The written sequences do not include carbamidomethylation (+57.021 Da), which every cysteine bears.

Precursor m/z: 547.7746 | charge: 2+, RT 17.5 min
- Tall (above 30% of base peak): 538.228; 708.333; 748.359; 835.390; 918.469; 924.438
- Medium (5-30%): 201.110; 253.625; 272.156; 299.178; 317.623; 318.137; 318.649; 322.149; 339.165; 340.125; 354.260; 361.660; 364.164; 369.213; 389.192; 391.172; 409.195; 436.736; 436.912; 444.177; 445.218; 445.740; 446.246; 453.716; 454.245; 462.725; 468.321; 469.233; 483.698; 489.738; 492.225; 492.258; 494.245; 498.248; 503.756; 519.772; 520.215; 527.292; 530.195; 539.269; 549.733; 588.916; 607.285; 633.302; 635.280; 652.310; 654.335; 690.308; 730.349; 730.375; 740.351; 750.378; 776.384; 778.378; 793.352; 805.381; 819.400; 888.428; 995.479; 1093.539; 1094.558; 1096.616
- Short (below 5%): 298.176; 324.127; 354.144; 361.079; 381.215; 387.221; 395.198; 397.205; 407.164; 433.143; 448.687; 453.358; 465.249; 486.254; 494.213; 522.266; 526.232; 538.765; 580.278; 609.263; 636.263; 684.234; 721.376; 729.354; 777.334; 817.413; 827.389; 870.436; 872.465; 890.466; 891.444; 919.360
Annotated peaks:
b9	918.469
y9	924.438
b7	708.333
internal PSHSE	538.228
b8	805.381
b5	492.258
internal PSHSEP	635.280
y10	995.479
y3-H2O	272.156
b7-H2O	690.308
internal PSH	322.149
y9^2+	462.725
y10^2+	498.248
y9-H2O^2+	453.716
b10-H2O^2+	494.245
y7	740.351
y4-H2O	369.213
parent-NH3^2+	539.269
parent-H2O^2+	538.765
y4	387.221
internal PLS	298.176
y8	827.389
Suggested sequence: VAPSHSEPLSA (near certain)
Mods: none; Calculated mass: 1093.5404 Da; Error: -5.2 ppm; Source protein: Conserved hypothetical membrane protein (CCNA_03540, A0A0H3CCH9); Taxon: Caulobacter vibrioides; Order not shown by the fragments: S6-E7, S10-A11

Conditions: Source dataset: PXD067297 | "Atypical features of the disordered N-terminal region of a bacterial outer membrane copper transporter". The sample was prepared from Caulobacter vibrioides NA1000. Protein cleavage by trypsin. The experiment used timsTOF Pro as its mass spectrometer.